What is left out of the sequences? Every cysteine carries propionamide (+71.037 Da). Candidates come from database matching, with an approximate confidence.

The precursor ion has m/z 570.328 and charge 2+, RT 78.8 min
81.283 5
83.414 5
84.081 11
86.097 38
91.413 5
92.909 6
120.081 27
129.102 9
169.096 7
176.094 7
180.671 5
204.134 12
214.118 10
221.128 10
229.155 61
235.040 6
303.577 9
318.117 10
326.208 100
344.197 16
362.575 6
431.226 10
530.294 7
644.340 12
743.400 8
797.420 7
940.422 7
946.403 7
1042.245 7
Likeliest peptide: SPFVVNVAPPL
Conf.: 0.99
Modified residues: none
Elemental formula: C55H86N12O14
Calculated mass: 1138.6386 Da
Intensity explained: 70%
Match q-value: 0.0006
Source protein: Filamin C (FLNC, A0A3Q1M304)
Position in protein: 977-987
Organism: Bos taurus
Observed mass: 1138.641 Da
Stretches of unproven order: S1-V4, P10-L11
Annotated peaks:
ion	m/z
y3	326.21
y2	229.16
imm(L/I)	86.10
imm(F)	120.08
internal PFV	344.20
b6	644.34
internal VN	214.12
b4	431.23
b7	743.40
b8-NH3	797.42
internal AP	169.10
b5	530.29

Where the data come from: The analysed material came from Bos taurus. Recorded for this sample: strain: German Holstein; material: kidney cortex and medulla; medium: total mixed ration, 15% crude protein. Enzyme: trypsin. Note that the instrument was Q Exactive HF.